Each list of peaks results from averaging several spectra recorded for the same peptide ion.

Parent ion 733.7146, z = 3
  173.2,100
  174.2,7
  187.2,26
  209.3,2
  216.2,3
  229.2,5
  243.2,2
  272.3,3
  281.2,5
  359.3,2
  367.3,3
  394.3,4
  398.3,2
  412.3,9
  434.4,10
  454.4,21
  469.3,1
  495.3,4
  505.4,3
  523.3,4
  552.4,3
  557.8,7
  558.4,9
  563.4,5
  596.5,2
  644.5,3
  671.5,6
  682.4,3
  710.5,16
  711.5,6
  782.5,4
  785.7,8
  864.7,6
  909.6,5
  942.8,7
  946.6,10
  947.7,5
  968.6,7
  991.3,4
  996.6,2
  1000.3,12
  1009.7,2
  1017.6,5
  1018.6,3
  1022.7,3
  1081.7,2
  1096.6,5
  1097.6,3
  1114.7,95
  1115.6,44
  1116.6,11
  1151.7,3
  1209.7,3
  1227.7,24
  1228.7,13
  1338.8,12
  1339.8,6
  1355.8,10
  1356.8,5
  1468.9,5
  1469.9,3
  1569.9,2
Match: SIDVGGTTLQLPAHVFETGEK
Conf.: 99%
Share of listed intensity explained: 72%
Backbone bonds with an ion: 13 of 20
Stretches of unproven order: S1-I2, V4-G5, G6-T7, H14-V15, T18-K21
Peak assignments: a2 173.2 | y10 1114.7 | y10+i 1115.6 | y11 1227.7 | b5-H2O 454.4 | y6 710.5 | y11+i 1228.7 | y19²⁺ 1000.3 | y12-NH3 1338.8 | y4 434.4 | y12 1355.8 | y8 946.6 | y14²⁺ 785.7 | y18²⁺ 942.8 | y12-NH3+i 1339.8 | y6+i 711.5 | y16²⁺ 864.7 | y8+i 947.7 | y5 563.4 | y12+i 1356.8 | y10-H2O 1096.6 | y13 1468.9 | y9 1017.6 | y13+i 1469.9 | y9+i 1018.6 | y14 1569.9

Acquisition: Sample species: Zea mays. Acquired with HCD fragmentation. Fragment masses are of low resolution, good to about 0.5 m/z.